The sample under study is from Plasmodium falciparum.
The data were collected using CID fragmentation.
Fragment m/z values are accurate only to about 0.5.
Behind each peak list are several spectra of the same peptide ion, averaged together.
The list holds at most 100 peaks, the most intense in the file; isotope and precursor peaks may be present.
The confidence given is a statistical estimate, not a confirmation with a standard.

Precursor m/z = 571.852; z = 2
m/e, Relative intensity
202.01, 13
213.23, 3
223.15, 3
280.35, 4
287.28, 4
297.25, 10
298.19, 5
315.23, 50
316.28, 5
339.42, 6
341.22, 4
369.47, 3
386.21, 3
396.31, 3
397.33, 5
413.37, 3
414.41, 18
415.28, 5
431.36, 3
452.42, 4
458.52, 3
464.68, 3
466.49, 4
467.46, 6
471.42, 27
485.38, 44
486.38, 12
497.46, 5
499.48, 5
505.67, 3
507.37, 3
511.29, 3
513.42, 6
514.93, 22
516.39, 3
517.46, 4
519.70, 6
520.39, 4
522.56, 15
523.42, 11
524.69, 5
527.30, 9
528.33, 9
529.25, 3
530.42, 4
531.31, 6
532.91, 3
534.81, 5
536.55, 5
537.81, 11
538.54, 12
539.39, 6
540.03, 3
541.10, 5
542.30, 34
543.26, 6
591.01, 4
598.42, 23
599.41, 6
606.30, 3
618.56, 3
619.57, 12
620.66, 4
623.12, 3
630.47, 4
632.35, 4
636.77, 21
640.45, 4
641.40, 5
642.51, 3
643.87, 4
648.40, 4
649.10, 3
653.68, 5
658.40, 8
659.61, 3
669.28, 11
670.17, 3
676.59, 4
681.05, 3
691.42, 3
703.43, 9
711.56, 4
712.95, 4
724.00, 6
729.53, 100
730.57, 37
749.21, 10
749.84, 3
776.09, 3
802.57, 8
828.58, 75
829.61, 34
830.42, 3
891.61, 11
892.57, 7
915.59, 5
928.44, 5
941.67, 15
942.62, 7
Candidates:
- NSLVMIPLKK (prob. 99%)
Modifications: none; Molecular formula: C52H95N13O13S; Monoisotopic mass: 1141.6893 Da; Share of listed intensity explained: 57%; Bonds covered: 6 of 9; Order not fixed by the main ion series: P7-K10
Peak identities: b2 at 202.01, a3 at 287.28, b3-18 at 297.25, b3 at 315.23, b4-18 at 396.31, b4-17 at 397.33, b4 at 414.41, b4+i at 415.28, y8^2 at 471.42, y4 at 485.38, y4+i at 486.38, y9^2 at 514.93, b5-18 at 527.30, b5-17 at 528.33, b5-17+i at 529.25, y5 at 598.42, y5+i at 599.41, b6-18 at 640.45, b6-17 at 641.40, b6-17+i at 642.51, b6 at 658.40, y6 at 729.53, y6+i at 730.57, y7 at 828.58, y7+i at 829.61, y8 at 941.67, y8+i at 942.62